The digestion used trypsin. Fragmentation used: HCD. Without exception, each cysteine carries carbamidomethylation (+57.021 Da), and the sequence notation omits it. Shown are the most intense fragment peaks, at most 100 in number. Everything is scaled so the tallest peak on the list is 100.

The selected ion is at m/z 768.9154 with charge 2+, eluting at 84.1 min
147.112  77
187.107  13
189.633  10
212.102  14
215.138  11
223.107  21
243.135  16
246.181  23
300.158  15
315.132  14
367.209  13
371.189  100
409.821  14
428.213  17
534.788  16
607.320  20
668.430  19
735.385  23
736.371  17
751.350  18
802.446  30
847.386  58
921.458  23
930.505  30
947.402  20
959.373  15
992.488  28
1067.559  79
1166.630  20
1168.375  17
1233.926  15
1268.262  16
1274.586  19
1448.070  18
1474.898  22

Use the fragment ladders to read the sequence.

The precursor's neutral mass is 1535.816 Da, given m/z 768.9154 and charge 2+.

Start at 19.018 (water plus a proton) and follow the y series from the C-terminus:
y1 147.112: +128.094 = K
y2 246.181: +99.069 = V
y(n) 802.446: +556.265 = an unassigned stretch
y(n) 930.505: +128.059 = Q
y(n) 1067.559: +137.054 = H
y(n) 1166.630: +99.071 = V
Gap between the last y ion and the whole peptide (MH+): 370.19 = an unassigned stretch

b series, N-terminal end first, starting from the mass of a proton (1.007):
b2 243.135: +242.128 = a mass that would fit E + L/I, or K + N
b3 371.189: +128.054 = Q
b5 607.320: +236.131 = a mass that would fit H + V
b6 735.385: +128.065 = Q
b7 921.458: +186.073 = W
b8 992.488: +71.030 = A

Across the two ladders, b 992.488 to the complement of y 246.181: 299.16 = a mass that would fit L/I + W

Result: [gap 242.128]QVHQWA[gap 299.16]VK, incomplete where a mass is shown.

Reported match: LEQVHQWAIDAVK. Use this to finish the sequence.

242.128 = LE (calculated 242.127)
299.16 = IDA (calculated 299.148)
Calculated mass 1535.810 Da; observed 1535.816 Da.

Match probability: 0.99
Peak labels: 371.189 b3+, 1067.559 y9+, 147.112 y1+, 802.446 y7+, 930.505 y8+, 992.488 b8+, 735.385 b6+, 246.181 y2+, 921.458 b7+, 607.320 b5+, 1166.630 y10+, 243.135 b2+, 300.158 internal-AID, 215.138 a2+